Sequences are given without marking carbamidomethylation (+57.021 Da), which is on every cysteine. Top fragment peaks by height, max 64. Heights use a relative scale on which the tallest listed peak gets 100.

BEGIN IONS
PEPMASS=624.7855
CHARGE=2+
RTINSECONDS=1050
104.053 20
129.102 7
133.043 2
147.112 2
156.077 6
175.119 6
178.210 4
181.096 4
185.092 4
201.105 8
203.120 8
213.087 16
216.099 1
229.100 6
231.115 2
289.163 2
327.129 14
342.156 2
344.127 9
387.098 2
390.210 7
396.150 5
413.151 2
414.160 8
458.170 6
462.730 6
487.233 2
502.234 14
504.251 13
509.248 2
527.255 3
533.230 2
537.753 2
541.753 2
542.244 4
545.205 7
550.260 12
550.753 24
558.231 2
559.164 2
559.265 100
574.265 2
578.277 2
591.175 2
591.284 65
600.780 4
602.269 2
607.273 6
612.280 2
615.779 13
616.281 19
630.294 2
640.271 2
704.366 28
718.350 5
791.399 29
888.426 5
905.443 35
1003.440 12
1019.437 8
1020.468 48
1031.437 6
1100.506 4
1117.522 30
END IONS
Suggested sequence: MPDNSISNTNR
Probability correct: 0.99
Alternative assignments: none found
Elemental formula: C48H81N17O20S
Mass error: -0.0 ppm
Explained intensity: 80%
Marked peaks:
mz,ion
104.053,immonium M
175.119,y1
185.092,internal-PD-28
201.105,a2
213.087,internal-PD
216.099,internal-NT
229.100,b2
289.163,y2
327.129,internal-PDN
344.127,b3
390.210,y3
414.160,internal-PDNS
458.170,b4
504.251,y4
545.205,b5
550.260,y10-18^2
550.753,y10-17^2
559.265,y10^2
591.284,y5
615.779,precursor-18^2
616.281,precursor-18^2 iso1
640.271,b6-18
704.366,y6
791.399,y7
905.443,y8
1003.440,y9-17
1020.468,y9
1117.522,y10

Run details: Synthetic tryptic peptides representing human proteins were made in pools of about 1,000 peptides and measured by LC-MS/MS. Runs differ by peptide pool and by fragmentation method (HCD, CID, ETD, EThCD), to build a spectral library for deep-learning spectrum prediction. MS/MS on Orbitrap Fusion ETD, fragmentation by HCD. Material: synthetic peptides.